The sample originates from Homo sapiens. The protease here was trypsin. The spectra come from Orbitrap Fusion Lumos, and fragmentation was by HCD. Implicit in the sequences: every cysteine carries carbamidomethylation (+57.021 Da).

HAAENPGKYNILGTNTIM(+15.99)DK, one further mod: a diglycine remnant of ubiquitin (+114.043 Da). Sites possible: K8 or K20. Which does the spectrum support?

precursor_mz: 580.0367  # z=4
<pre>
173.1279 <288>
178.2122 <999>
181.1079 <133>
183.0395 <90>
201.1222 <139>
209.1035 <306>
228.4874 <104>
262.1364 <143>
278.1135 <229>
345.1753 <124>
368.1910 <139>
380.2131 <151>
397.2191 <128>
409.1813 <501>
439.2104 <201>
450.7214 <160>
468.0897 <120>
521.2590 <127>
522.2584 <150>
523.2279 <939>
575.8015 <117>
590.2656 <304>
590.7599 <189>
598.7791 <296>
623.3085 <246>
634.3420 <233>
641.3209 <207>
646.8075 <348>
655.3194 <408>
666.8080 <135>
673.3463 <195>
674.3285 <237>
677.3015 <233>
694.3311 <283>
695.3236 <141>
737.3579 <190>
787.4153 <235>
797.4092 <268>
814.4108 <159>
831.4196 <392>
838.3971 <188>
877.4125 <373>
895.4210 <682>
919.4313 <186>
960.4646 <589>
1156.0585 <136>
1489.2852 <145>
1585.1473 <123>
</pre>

The modification sits at K8, so the peptide is HAAENPGK(+114.04)YNILGTNTIM(+15.99)DK. b10^2 at 598.7791, b11^2 at 655.3194 and y8 at 895.4210: consistent with K8, not with K20.

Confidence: 0.99
Peak identities:
262.14,y2
522.26,y4
623.31,y5
737.36,y6
838.40,y7
895.42,y8
209.10,b2
409.18,b4
523.23,b5
677.30,b7
919.43,b8
598.78,b10^2
655.32,b11^2
345.18,y3-CH4SO
831.42,y8-CH4SO
877.41,y8-H2O
439.21,y8-H2O^2
590.27,b10-NH3^2
646.81,b11-NH3^2
181.11,a2
278.11,int. YN
397.22,int. PGK(+114.04)
674.33,int. PGK(+114.04)YN
787.42,int. PGK(+114.04)YNI
Looks chimeric with: SIYYITGESK (2+), giving b2 201.12, y5 521.26, y6 634.34, y7 797.41, y8 960.46